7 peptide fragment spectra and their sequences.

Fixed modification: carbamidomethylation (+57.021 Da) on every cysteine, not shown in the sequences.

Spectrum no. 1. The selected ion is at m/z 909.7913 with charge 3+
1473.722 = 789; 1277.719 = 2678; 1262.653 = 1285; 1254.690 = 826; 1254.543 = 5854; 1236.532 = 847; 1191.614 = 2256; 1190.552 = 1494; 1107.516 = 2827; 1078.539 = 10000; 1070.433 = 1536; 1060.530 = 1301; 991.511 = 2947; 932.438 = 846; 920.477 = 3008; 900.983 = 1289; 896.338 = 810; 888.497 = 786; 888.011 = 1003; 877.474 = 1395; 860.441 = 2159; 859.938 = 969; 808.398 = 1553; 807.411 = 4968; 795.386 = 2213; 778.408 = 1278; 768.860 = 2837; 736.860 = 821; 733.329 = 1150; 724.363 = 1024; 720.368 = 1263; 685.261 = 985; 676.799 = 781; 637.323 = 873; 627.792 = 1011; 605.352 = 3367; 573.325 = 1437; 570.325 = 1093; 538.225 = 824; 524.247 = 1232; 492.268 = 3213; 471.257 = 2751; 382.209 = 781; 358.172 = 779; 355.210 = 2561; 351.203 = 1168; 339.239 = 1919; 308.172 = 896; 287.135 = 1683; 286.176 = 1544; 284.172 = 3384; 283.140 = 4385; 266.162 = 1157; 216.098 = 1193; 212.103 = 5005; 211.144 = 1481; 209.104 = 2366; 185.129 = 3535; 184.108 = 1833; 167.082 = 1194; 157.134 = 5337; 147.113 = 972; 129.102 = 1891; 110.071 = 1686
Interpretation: ALTNAVAHVDDM(ox)PNALSALSDLHAHK
Reliability: very strong
Protein match: Hemoglobin subunit alpha (HBA1, P69905)
Peak identities: H immonium (110.071), y1-H2O (129.102), y1 (147.113), a2 (157.134), b2 (185.129), y2-H2O (266.162), internal PNA (283.140), y2 (284.172), b3 (286.176), internal TNA (287.135), internal VAH (308.172), y3 (355.210), b4-H2O (382.209), b5 (471.257), y4 (492.268), b6 (570.325), y5 (605.352), b12²⁺ (627.792), b15²⁺ (768.860), y7 (807.411)

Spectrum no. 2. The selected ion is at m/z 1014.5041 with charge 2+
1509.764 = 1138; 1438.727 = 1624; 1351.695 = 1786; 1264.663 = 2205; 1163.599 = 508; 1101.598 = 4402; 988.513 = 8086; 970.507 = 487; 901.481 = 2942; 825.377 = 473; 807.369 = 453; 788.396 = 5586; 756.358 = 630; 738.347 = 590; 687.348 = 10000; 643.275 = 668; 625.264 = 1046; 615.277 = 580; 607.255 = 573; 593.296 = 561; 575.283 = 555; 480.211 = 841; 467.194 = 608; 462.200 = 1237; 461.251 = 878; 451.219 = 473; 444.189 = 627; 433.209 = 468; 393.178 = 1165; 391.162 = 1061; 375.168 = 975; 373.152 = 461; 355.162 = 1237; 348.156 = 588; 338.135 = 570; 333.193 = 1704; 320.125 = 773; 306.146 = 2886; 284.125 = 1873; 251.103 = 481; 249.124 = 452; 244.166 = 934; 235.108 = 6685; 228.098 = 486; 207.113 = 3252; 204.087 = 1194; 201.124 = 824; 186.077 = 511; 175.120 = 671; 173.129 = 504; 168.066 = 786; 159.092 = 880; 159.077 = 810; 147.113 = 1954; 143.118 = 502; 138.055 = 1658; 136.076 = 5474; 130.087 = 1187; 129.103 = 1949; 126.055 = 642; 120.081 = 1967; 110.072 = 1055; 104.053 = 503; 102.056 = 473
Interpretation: (ac)-NKYAASSYLSLTPEQWK
Reliability: strong
Could also be: NK(ac)YAASSYLSLTPEQWK [very weak]
Peak identities, assuming the first: E immonium (102.056), y1-H2O (129.103), y1-NH3 (130.087), Y immonium (136.076), y1 (147.113), internal AS (159.077), W immonium (159.092), internal LS-CO (173.129), internal LS (201.124), internal YA-CO (207.113), internal YA (235.108), internal SY (251.103), internal YAA (306.146), internal SSY-H2O (320.125), y2 (333.193), internal SSY (338.135), internal PEQ (355.162), internal YAAS (393.178), internal EQW (444.189), internal SSYL (451.219), y3 (461.251), y5 (687.348), y6 (788.396), y7 (901.481), y8-H2O (970.507), y8 (988.513), y9 (1101.598), y10 (1264.663), y11 (1351.695), b13 (1438.727), y13 (1509.764)

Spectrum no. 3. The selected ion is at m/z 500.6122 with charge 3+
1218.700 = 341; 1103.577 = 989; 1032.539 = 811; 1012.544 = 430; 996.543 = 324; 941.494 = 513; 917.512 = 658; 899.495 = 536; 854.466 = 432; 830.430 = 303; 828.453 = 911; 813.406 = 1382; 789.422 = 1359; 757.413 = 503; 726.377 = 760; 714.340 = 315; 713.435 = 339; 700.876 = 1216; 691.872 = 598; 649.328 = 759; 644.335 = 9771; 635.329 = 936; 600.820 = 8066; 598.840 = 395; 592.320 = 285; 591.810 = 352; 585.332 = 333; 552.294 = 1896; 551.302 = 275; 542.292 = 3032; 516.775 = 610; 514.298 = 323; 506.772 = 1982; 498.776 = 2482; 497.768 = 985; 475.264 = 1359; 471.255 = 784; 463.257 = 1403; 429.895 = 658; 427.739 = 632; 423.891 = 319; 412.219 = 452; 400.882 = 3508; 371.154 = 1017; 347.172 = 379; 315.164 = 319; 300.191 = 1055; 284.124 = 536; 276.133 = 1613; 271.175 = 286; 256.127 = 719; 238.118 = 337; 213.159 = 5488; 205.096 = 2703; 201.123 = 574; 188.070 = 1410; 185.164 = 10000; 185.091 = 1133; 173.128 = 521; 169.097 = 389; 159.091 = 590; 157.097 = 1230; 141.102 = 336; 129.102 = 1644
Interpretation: VLSPADKTNVKAAW
Reliability: very strong
Protein match: Hemoglobin subunit alpha (HBA1, P69905)
Peak identities: internal PA-CO (141.102), internal SP-CO (157.097), W immonium (159.091), internal PA (169.097), internal LS-CO (173.128), internal SP (185.091), a2 (185.164), internal LS (201.123), y1 (205.096), b2 (213.159), internal SPA-H2O (238.118), internal SPA (256.127), internal KAA (271.175), y2 (276.133), internal PAD (284.124), b3 (300.191), internal ADK (315.164), y3 (347.172), internal SPAD (371.154), y11³⁺ (400.882), internal PADK (412.219), y12³⁺ (429.895), y4 (475.264), y9²⁺ (516.775), y10²⁺ (552.294), y11-H2O²⁺ (591.810), y11²⁺ (600.820), y12-H2O²⁺ (635.329), y12²⁺ (644.335), y13-H2O²⁺ (691.872), y13²⁺ (700.876), y7 (789.422), y8 (917.512), y9 (1032.539), y10 (1103.577)

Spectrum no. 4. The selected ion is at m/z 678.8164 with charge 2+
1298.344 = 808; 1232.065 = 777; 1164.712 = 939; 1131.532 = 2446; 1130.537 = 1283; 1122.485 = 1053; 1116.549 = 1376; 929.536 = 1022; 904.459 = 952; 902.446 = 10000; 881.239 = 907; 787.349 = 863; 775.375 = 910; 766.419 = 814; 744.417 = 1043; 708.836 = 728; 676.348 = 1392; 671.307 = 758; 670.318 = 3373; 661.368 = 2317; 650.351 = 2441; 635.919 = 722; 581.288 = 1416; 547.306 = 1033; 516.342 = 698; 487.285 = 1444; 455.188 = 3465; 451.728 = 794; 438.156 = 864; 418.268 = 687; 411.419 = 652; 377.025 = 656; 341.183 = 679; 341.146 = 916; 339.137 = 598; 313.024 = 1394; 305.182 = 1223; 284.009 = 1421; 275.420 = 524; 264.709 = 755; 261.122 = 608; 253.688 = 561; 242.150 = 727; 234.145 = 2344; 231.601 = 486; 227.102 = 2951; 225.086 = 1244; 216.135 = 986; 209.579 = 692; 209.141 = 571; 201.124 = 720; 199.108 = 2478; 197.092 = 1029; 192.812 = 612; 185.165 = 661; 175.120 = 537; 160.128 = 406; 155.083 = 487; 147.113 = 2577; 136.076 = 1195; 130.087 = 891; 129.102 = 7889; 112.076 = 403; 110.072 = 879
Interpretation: PENNPEEELASK
Reliability: very strong
Protein match: Aurora kinase A (AURKA, O14965)
Peak identities: y1-H2O (129.102), y1-NH3 (130.087), y1 (147.113), a2 (199.108), y2-H2O (216.135), b2 (227.102), y2 (234.145), y3 (305.182), b3 (341.146), y4 (418.268), b4-NH3 (438.156), y8²⁺ (451.728), b4 (455.188), y5 (547.306), y6 (676.348), y8 (902.446), y10 (1130.537)

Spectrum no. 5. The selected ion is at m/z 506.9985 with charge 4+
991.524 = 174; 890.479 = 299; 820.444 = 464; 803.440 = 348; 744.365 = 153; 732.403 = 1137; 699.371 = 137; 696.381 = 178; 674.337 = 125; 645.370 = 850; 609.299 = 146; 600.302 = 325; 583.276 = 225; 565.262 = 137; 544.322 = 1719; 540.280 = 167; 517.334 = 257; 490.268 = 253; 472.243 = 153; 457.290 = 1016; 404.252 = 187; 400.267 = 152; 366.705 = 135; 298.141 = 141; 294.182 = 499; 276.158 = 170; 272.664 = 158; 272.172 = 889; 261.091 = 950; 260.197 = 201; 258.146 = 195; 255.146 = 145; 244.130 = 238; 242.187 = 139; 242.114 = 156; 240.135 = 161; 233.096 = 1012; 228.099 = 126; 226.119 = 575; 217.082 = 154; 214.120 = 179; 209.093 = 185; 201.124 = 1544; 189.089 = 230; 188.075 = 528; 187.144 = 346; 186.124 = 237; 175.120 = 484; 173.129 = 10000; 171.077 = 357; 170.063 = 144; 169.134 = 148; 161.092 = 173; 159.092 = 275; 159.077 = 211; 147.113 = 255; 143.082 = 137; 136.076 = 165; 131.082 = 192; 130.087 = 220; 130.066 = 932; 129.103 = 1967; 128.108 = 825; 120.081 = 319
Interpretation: SIMESDKGWTSASTSGKPR
Reliability: very strong
Protein match: Parathyroid hormone/parathyroid hormone-related peptide receptor (PTH1R, Q03431)
Peak identities: internal SA-CO (131.082), internal SA (159.077), W immonium (159.092), internal TS-CO (161.092), internal TS-H2O (171.077), a2 (173.129), y1 (175.120), internal KG (186.124), internal TS (189.089), b2 (201.124), internal ES (217.082), internal ME-CO (233.096), internal DK (244.130), y2-NH3 (255.146), internal ME (261.091), y2 (272.172), y5²⁺ (272.664), y7²⁺ (366.705), y3 (400.267), y4 (457.290), y5 (544.322), y12-NH3²⁺ (609.299), y6 (645.370), y7 (732.403), y8 (803.440), y9 (890.479), y10 (991.524)

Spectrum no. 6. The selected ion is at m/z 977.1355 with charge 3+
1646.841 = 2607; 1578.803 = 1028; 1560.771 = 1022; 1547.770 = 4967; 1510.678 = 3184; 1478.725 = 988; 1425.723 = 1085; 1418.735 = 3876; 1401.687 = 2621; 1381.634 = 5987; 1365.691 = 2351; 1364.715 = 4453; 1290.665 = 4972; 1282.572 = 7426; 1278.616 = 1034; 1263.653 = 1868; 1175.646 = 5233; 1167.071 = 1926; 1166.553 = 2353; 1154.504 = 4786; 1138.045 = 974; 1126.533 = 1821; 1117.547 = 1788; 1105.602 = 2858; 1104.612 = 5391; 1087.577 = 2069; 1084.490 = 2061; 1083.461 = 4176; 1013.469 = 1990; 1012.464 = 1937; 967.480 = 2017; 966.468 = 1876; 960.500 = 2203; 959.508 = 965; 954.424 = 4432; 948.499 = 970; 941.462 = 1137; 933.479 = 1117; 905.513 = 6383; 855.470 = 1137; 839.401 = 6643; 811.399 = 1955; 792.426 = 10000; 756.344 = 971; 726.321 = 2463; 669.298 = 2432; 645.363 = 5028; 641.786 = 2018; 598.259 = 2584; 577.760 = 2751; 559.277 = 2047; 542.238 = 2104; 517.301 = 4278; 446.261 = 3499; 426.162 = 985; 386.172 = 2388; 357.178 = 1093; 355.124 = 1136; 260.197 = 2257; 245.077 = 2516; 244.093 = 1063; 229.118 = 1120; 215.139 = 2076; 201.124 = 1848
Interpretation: NRDPDAGIDEAQVEQDAQALFQAGELK with an M+1 precursor
Reliability: strong
Protein match: Annexin A5 (ANXA5, P08758)
Peak identities: internal ID-CO (201.124), internal ID (229.118), internal QD (244.093), internal DE (245.077), y2 (260.197), internal QVE (357.178), b3 (386.172), y4 (446.261), y5 (517.301), b10²⁺ (542.238), b11²⁺ (577.760), b5 (598.259), b12²⁺ (641.786), y6 (645.363), b6 (669.298), b7 (726.321), y7 (792.426), b8 (839.401), y8 (905.513), b9 (954.424), y9-NH3 (959.508), b19²⁺ (1012.464), b10 (1083.461), y10-NH3 (1087.577), y10 (1104.612), b11 (1154.504), y11 (1175.646), b12 (1282.572), y12 (1290.665), b13 (1381.634), y13-NH3 (1401.687), y13 (1418.735), b14 (1510.678), y14 (1547.770), y15 (1646.841)

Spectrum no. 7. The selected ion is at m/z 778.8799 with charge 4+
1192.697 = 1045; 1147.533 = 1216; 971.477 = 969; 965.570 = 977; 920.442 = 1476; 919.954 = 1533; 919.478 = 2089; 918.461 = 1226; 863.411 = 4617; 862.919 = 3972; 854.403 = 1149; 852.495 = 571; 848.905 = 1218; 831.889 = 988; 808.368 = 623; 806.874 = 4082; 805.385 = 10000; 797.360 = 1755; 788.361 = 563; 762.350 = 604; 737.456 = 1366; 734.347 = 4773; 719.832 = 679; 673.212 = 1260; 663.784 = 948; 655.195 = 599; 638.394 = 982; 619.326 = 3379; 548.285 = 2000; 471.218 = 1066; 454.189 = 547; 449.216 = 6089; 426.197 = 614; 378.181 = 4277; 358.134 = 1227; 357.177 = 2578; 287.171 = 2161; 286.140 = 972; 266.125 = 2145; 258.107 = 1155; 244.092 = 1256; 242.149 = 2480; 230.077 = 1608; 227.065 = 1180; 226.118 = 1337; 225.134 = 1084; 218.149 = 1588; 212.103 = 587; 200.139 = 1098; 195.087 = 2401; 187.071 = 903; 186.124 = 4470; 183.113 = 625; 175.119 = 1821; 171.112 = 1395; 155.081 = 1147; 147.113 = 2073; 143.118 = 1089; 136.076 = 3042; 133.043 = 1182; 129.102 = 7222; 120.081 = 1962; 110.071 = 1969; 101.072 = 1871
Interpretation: GKTPGAVNACHLSCSALLQDNIADAVACAK
Reliability: strong
Protein match: Lysozyme C (LYZ, P61626)
Peak identities: Q immonium (101.072), H immonium (110.071), y1-H2O (129.102), C(cam) immonium (133.043), internal AV-CO (143.118), y1 (147.113), internal PG (155.081), internal AV (171.112), b2 (186.124), internal AD (187.071), y2-H2O (200.139), y2 (218.149), internal PGA (226.118), internal DN (230.077), internal LQ (242.149), internal QD (244.092), internal ADA (258.107), internal DAV (286.140), b3 (287.171), internal LQD (357.177), internal QDN (358.134), y3 (378.181), y4 (449.216), internal LQDN (471.218), y5 (548.285), y6 (619.326), y7 (734.347), b15-NH3²⁺ (762.350), y8-NH3 (788.361), b16-H2O²⁺ (797.360), y8 (805.385), b17-NH3²⁺ (854.403), b17²⁺ (862.919), y9 (918.461), y11 (1147.533)

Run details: Sample source (organism): Homo sapiens. Fragmentation type: HCD.